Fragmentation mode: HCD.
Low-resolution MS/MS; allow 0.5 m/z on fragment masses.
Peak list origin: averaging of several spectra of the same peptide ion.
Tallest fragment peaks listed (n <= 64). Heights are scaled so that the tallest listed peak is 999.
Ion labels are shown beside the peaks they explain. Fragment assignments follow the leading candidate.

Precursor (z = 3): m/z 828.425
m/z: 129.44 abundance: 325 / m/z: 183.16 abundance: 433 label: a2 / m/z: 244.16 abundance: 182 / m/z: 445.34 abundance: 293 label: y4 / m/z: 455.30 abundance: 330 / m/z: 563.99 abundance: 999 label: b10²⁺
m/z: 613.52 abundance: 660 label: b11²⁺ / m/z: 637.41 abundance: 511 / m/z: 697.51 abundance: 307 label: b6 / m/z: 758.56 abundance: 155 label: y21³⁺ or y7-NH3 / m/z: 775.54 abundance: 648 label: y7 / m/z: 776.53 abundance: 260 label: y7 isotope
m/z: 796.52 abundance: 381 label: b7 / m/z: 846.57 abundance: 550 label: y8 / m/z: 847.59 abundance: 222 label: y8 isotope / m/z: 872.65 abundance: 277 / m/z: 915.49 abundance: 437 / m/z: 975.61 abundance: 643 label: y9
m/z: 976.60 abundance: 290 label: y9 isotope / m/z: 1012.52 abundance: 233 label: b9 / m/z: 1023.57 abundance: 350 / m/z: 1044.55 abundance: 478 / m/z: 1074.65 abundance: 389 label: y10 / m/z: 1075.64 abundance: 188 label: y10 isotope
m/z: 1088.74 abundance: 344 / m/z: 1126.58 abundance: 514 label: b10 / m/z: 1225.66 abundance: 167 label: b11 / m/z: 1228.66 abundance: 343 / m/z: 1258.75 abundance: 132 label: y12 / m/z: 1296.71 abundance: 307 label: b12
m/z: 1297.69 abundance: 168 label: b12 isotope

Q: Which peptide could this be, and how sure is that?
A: PLDHAYVSENVALVEAGC[Carbamidomethyl]INLAK
Confidence in the match: 99%

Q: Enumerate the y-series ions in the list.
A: y4, y7, y8, y9, y10 and y12.

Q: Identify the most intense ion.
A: For m/z 563.99, the assignment is b10²⁺: the first 10 residues (PLDHAYVSEN), charge 2+.